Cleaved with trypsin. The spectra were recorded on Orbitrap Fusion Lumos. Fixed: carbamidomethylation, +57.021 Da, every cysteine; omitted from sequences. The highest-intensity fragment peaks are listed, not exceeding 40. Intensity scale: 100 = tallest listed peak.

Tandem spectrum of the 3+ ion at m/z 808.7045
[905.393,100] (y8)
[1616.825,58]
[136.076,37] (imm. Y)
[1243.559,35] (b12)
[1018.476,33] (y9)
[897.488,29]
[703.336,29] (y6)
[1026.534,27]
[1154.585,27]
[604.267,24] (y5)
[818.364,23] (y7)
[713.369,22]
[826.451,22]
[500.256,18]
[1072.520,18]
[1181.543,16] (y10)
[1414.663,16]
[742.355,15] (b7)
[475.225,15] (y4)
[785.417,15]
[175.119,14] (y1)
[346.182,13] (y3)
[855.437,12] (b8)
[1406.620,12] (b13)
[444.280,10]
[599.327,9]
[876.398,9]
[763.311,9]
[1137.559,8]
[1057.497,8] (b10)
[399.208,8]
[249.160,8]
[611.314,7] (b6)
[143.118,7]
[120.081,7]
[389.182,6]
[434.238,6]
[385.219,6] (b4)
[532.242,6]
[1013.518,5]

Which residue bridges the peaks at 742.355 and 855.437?
The interval measures 113.082 and matches leucine or isoleucine (L/I), residue mass 113.084.

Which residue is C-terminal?
Residue: arginine (R).

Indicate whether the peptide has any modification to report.
No, there is none to report.

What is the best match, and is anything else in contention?
KANAPEMLSDGEYISDVEEGNR (confidence 99%)

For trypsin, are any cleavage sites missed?
No cut occurred after K1, so the count is 1.

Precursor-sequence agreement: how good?
The theoretical value, m/z 808.7043, yields a relative error of +0.2 ppm.